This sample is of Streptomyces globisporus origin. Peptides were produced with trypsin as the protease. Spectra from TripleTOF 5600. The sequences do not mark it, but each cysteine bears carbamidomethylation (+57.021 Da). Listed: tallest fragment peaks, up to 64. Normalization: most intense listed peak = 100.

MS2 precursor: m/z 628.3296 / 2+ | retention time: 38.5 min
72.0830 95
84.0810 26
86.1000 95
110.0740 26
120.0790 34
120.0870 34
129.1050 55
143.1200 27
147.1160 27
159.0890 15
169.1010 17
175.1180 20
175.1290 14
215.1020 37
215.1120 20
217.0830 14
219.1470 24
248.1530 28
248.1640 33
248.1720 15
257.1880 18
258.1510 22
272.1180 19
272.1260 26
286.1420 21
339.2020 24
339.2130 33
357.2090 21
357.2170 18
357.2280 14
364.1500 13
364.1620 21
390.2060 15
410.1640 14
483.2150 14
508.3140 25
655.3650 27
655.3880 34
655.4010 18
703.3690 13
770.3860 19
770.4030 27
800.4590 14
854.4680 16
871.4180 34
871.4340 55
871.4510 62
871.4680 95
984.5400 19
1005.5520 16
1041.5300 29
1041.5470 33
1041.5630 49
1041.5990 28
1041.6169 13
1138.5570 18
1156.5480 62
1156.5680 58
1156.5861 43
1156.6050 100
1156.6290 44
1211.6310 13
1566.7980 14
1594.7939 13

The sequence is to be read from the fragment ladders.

For precursor m/z 628.3296 and charge 2+: neutral mass 1254.645 Da.

y ladder from the C-terminus, baseline water + proton = 19.018:
y2 248.1640: +229.1462 = a gap that may be K + T (this step gives no order)
y4 508.3140: +260.1500 = a gap that may be F + L/I (this step gives no order)
y5 655.3880: +147.0740 = F
y6 770.4030: +115.0150 = D
y7 871.4510: +101.0480 = T
y8 984.5400: +113.0890 = L/I
y9 1041.5630: +57.0230 = G
y10 1156.5861: +115.0231 = perhaps D
From: last y ion; to: whole peptide (MH+); difference: 99.07 = V

Series: b; read from: N-terminus; start: a proton (1.007):
b2 215.1020: +214.0947 = a gap that may be D + V (this step gives no order)
b3 272.1260: +57.0240 = G

From these steps alone: V(115.0231 Da)GLTDF(260.1500 Da)(229.1462 Da). Mass does not tell L from I, so L stands for either.

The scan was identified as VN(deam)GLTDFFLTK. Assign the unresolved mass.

- N(deam): calculated 115.027, observed 115.0231
- FL: calculated 260.152, observed 260.1500
- TK: calculated 229.143, observed 229.1462
Total: 1254.650 Da calculated, 1254.645 Da from the precursor.

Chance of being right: 0.99
Marked peaks: 72.08 Imm-V | 871.45 y7 | 1041.56 y9 | 1156.59 y10 | 215.10 b2 | 120.08 Imm-F | 655.39 y5 | 248.16 y2 | 770.40 y6 | 84.08 Imm-K-NH3 | 272.13 b3 | 508.31 y4 | 286.14 N(deam)GL internal | 984.54 y8 | 1138.56 y10-H2O | 364.15 TDF internal